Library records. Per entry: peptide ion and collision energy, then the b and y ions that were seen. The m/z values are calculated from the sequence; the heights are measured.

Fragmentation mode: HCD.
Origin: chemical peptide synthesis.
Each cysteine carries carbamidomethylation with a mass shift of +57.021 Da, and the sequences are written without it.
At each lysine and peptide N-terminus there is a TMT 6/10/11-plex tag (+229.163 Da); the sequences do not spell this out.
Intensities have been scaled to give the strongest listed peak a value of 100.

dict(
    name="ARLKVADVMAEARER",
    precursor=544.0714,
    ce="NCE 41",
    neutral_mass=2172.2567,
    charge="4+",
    mz=np.array([175.119, 606.895, 266.154, 404.932, 481.248, 667.056, 656.429, 721.950, 531.300, 304.162, 437.955, 481.635, 505.314, 821.989, 301.207, 570.393, 731.379, 229.158, 431.714, 548.329, 572.992, 660.342, 757.468, 366.193]),
    intensity=np.array([100, 86, 83, 83, 40, 24, 21, 17, 14, 10, 10, 10, 10, 10, 7, 7, 7, 5, 5, 5, 5, 5, 5, 2]),
    ion=["y1", "b7 2+", "y4 2+", "b7 3+", "y8 2+", "b14 3+", "b8 2+", "b9 2+", "y4", "y2", "b8 3+", "b9 3+", "b10 3+", "b11 2+", "b1", "b3", "y6", "b2 2+", "y7 2+", "b11 3+", "y13 3+", "y5", "b10 2+", "y6 2+"]
)

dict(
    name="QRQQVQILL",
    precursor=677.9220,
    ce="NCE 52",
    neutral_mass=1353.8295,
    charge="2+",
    mz=np.array([385.727, 358.229, 514.330, 642.388, 841.514, 770.447, 435.261, 869.515, 499.291, 132.102, 245.186, 997.574, 486.329]),
    intensity=np.array([100, 63, 59, 44, 44, 32, 24, 21, 19, 8, 8, 8, 2]),
    ion=["b4 2+", "b1", "b2", "b3", "y7", "b4", "b5 2+", "b5", "b6 2+", "y1", "y2", "b6", "y4"]
)

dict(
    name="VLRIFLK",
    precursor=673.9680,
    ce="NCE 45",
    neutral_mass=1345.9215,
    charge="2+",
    mz=np.array([329.239, 376.276, 442.323, 598.424, 636.428, 489.360, 749.512, 971.660, 858.576, 1018.697, 711.508, 453.310, 509.852, 905.613, 486.334]),
    intensity=np.array([100, 53, 46, 39, 34, 26, 24, 12, 11, 7, 5, 3, 3, 3, 1]),
    ion=["b1", "y1", "b2", "b3", "y3", "y2", "y4", "b6", "b5", "y6", "b4", "y5 2+", "y6 2+", "y5", "b6 2+"]
)